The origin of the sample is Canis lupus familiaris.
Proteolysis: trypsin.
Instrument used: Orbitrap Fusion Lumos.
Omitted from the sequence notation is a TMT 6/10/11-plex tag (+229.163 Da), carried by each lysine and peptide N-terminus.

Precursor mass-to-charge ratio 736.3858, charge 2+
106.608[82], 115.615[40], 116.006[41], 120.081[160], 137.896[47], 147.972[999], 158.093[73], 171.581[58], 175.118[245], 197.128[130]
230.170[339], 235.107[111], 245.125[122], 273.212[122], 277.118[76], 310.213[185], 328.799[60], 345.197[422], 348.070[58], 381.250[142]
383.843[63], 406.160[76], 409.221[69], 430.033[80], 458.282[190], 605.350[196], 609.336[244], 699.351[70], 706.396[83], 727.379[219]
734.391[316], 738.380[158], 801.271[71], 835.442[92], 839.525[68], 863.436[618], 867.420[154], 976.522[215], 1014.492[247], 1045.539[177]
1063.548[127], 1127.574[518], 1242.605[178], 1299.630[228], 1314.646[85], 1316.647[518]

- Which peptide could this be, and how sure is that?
  DLFEELSFSR (0.99)

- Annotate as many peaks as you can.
  120.081 → imm(F)
158.093 → y_1-NH3
175.118 → y_1
230.170 → whole tag
235.107 → int SF
245.125 → y_2-NH3
277.118 → int FE
345.197 → b_1
406.160 → int FEE
409.221 → y_3
458.282 → b_2
605.350 → b_3
609.336 → y_5
706.396 → a_4
727.379 → parent-H2O²⁺
734.391 → b_4
738.380 → y_6
835.442 → a_5
863.436 → b_5
867.420 → y_7
976.522 → b_6
1014.492 → y_8
1045.539 → b_7-H2O
1063.548 → b_7
1127.574 → y_9

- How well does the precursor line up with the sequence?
  Calc. m/z 736.3852, error +0.9 ppm.